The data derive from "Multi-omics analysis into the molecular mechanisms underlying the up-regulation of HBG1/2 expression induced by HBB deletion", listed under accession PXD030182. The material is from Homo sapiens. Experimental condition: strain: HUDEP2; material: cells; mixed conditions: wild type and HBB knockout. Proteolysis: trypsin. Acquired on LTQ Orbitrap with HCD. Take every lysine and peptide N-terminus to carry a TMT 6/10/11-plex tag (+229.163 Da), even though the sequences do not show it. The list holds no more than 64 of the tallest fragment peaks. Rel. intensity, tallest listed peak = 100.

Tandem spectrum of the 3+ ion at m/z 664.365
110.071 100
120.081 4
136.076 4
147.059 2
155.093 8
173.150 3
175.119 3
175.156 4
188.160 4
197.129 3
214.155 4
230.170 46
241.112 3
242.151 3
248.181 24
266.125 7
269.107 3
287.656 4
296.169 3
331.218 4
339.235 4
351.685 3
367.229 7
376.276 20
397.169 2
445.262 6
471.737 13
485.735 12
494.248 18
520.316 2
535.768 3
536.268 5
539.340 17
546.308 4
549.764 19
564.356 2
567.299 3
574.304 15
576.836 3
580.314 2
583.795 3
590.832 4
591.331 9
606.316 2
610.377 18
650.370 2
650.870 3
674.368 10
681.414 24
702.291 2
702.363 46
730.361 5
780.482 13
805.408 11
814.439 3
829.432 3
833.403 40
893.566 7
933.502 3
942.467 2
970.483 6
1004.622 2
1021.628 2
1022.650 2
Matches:
* TNEQMHQLVAAYK | very strong, 99%
Mods: only the fixed ones | Elemental formula: C82[13C]8H145N21[15N]2O25S | Calculated mass: 1990.0712 Da | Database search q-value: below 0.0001 | Organism: Homo sapiens
Assignments:
110.071 100 imm H
120.081 4 n/a
136.076 4 imm Y
147.059 2 n/a
155.093 8 n/a
173.150 3 n/a
175.119 3 n/a
175.156 4 n/a
188.160 4 n/a
197.129 3 n/a
214.155 4 internal QL-CO
230.170 46 cleaved tag
241.112 3 internal MH-CO
242.151 3 internal QL
248.181 24 n/a
266.125 7 internal HQ
269.107 3 internal MH
287.656 4 n/a
296.169 3 n/a
331.218 4 b1
339.235 4 n/a
351.685 3 n/a
367.229 7 n/a
376.276 20 y1
397.169 2 n/a
445.262 6 b2
471.737 13 n/a
485.735 12 b6²⁺
494.248 18 n/a
520.316 2 n/a
535.768 3 n/a
536.268 5 n/a
539.340 17 y2
546.308 4 a3
549.764 19 b7²⁺
564.356 2 n/a
567.299 3 n/a
574.304 15 b3
576.836 3 n/a
580.314 2 n/a
583.795 3 n/a
590.832 4 n/a
591.331 9 n/a
606.316 2 n/a
610.377 18 y3
650.370 2 n/a
650.870 3 n/a
674.368 10 a4
681.414 24 y4
702.291 2 n/a
702.363 46 b4
730.361 5 n/a
780.482 13 y5
805.408 11 a5
814.439 3 n/a
829.432 3 n/a
833.403 40 b5
893.566 7 y6
933.502 3 n/a
942.467 2 n/a
970.483 6 n/a
1004.622 2 n/a
1021.628 2 y7
1022.650 2 n/a